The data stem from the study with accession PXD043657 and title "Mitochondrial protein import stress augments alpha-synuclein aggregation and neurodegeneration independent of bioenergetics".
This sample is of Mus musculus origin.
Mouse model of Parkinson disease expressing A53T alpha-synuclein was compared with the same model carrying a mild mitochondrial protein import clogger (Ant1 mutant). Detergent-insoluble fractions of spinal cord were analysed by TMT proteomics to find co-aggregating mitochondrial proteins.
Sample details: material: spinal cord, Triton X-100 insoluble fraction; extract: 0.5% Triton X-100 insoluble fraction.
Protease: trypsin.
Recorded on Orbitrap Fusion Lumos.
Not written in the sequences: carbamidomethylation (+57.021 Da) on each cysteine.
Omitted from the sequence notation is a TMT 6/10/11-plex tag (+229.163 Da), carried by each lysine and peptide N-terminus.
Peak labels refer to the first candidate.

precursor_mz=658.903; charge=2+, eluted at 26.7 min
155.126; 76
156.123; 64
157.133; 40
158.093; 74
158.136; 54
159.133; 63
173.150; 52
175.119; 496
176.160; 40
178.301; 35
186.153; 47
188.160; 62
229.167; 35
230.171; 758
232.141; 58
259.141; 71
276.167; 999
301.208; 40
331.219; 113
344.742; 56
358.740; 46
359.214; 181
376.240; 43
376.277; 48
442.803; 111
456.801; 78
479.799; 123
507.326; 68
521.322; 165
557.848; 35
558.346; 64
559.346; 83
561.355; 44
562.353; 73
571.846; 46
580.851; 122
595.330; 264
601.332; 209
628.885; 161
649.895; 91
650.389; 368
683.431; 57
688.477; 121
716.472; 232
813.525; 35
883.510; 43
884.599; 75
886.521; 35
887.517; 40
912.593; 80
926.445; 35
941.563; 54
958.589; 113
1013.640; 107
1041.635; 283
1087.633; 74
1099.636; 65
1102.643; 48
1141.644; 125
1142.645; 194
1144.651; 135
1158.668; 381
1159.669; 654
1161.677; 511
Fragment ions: y1-NH3 at 158.09; y1 at 175.12; whole tag at 230.17; y2-NH3 at 259.14; y2 at 276.17; a1 at 331.22; b1 at 359.21; b4^2 at 456.80; y6^2 at 479.80; b5^2 at 521.32; b6^2 at 571.85; y5 at 601.33; prec-H2O^2 at 649.90; prec-NH3^2 at 650.39; internal-KPVE at 683.43; a2 at 688.48; b2 at 716.47; b3 at 813.53; a4 at 884.60; b4 at 912.59; y6-NH3 at 941.56; y6 at 958.59; a5 at 1013.64; b5 at 1041.64
Candidates:
  EKPVETR, high, 99%
Molecular formula: C52[13C]8H103N13[15N]2O17; Theoretical neutral mass: 1315.7865 Da; Explained intensity: 54%; Cleavages seen: 6 of 6; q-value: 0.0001; Source protein: Tropomodulin-2 (Tmod2, Q9JKK7); Observed mass: 1315.791 Da; Residues whose order the peaks leave open: none